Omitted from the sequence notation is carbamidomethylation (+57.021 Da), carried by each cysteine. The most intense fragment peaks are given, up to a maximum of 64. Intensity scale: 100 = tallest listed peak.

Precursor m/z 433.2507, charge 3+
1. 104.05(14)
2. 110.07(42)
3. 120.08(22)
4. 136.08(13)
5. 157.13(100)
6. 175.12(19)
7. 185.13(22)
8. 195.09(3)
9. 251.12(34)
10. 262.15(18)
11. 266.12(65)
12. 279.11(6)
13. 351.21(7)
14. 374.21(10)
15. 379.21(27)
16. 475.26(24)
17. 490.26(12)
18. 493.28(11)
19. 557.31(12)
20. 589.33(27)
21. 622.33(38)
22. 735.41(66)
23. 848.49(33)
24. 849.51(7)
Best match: ALAGHILFTAQR
Posterior probability: 99%
Also possible: none
PTMs: none
Theoretical neutral mass: 1296.7303 Da
Precursor mass error: +0.0 ppm
Matched intensity: 78%
Order not shown by the fragments: A1-L2, A3-G4, A10-Q11
Fragment annotation:
1. 104.05(14) [unknown]
2. 110.07(42) [imm. H]
3. 120.08(22) [imm. F]
4. 136.08(13) [unknown]
5. 157.13(100) [a2]
6. 175.12(19) [y1]
7. 185.13(22) [b2]
8. 195.09(3) [int. GH]
9. 251.12(34) [unknown]
10. 262.15(18) [unknown]
11. 266.12(65) [int. AGH]
12. 279.11(6) [unknown]
13. 351.21(7) [unknown]
14. 374.21(10) [y3]
15. 379.21(27) [int. LAGH]
16. 475.26(24) [y4]
17. 490.26(12) [unknown]
18. 493.28(11) [y8++]
19. 557.31(12) [y10++]
20. 589.33(27) [unknown]
21. 622.33(38) [y5]
22. 735.41(66) [y6]
23. 848.49(33) [y7]
24. 849.51(7) [unknown]

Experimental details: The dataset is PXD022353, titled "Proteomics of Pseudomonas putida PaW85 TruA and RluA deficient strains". The material is from Pseudomonas putida KT2440. Sample conditions: strain: PaW85 (KT2440 isogenic); material: whole cells; genotype: wild type; medium: M9 glucose + casamino acids; time: mid-log phase. The peptides come from proteins digested with trypsin. For these measurements the instrument was LTQ Orbitrap XL.